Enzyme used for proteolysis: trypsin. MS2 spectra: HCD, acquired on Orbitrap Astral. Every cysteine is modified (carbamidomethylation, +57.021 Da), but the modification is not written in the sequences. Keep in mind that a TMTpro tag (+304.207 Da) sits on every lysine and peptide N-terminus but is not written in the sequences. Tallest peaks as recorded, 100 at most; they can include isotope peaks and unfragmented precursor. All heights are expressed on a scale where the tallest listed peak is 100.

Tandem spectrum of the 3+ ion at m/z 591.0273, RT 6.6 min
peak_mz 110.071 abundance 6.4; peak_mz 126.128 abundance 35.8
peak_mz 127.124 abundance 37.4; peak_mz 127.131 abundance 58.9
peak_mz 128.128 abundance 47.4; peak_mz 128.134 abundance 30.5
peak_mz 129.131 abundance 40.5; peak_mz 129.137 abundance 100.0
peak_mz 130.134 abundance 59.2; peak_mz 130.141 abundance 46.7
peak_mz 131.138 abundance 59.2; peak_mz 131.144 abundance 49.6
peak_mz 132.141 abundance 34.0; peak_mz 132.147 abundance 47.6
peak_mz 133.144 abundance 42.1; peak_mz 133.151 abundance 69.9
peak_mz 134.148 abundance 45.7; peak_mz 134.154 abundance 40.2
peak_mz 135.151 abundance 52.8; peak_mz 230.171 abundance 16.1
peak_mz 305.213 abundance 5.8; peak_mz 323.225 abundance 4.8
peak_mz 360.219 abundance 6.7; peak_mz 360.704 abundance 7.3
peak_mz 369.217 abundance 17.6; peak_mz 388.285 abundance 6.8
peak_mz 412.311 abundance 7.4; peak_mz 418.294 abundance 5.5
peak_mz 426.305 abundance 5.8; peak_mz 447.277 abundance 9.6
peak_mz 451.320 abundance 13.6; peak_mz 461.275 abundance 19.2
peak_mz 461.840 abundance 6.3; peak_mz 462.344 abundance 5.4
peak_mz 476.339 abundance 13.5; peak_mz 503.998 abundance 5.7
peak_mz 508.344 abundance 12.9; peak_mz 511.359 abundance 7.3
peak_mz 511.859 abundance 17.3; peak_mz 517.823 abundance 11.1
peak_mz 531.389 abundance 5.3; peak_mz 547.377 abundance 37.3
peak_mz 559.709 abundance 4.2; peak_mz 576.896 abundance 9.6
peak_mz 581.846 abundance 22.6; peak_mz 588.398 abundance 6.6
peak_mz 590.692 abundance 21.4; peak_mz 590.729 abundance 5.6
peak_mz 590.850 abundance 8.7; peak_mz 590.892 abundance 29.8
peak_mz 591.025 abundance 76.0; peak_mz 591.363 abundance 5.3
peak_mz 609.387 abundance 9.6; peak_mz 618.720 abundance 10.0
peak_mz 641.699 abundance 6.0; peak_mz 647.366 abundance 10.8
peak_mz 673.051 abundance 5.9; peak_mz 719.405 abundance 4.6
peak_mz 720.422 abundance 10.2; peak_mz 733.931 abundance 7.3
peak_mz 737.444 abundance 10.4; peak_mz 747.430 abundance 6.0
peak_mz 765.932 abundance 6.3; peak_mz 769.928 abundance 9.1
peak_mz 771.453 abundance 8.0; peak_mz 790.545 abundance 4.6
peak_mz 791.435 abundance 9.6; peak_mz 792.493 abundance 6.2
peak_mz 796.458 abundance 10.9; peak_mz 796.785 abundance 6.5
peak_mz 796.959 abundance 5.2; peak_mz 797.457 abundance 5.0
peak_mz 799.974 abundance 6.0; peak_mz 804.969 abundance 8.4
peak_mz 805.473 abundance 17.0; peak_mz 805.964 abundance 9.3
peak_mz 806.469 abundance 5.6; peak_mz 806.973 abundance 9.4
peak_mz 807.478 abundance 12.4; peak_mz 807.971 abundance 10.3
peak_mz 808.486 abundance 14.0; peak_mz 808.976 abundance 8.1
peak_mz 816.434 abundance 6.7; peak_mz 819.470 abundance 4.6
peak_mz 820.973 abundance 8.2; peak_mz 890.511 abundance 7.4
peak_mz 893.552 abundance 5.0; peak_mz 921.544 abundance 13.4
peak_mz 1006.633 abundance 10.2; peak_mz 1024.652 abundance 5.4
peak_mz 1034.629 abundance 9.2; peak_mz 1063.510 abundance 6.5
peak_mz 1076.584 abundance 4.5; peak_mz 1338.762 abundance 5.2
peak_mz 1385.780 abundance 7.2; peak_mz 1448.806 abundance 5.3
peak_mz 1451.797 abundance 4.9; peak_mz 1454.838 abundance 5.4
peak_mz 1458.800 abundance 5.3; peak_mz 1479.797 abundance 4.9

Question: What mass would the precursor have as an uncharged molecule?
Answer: In daltons, 1770.060, from (m/z − 1.00728) × 3.

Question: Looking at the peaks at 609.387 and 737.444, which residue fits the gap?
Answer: The match is glutamine (Q): gap 128.057, residue mass 128.059.

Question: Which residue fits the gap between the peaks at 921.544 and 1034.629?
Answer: It works out to 113.085, which fits leucine or isoleucine (L/I) (residue mass 113.084).

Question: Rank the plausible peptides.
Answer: RFEALLQTGK (99%)

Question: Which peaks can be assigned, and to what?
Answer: y1+ = 451.320; y2+ = 508.344; y3+ = 609.387; y4+ = 737.444; b3++ = 369.217; b5+ = 921.544; b5++ = 461.275; b6+ = 1034.629; b6++ = 517.823; b7++ = 581.846; y4-NH3+ = 720.422; y4-H2O++ = 360.219; y9-NH3++ = 647.366; b3-H2O+ = 719.405; b3-NH3++ = 360.704; b4-NH3+ = 791.435; a5+ = 893.552; a6+ = 1006.633; parent+++ = 591.025; intact tag = 305.213; reporter = 126.128; reporter = 127.124; reporter = 127.131; reporter = 128.128; reporter = 128.134; reporter = 129.131; reporter = 129.137; reporter = 130.134; reporter = 130.141; reporter = 131.138; reporter = 131.144; reporter = 132.141; reporter = 132.147; reporter = 133.144; reporter = 133.151; reporter = 134.148; reporter = 134.154; reporter = 135.151; parent+++ isotope = 591.363

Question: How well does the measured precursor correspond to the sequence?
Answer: The calculated m/z comes out at 591.0289, for an error of -2.7 ppm.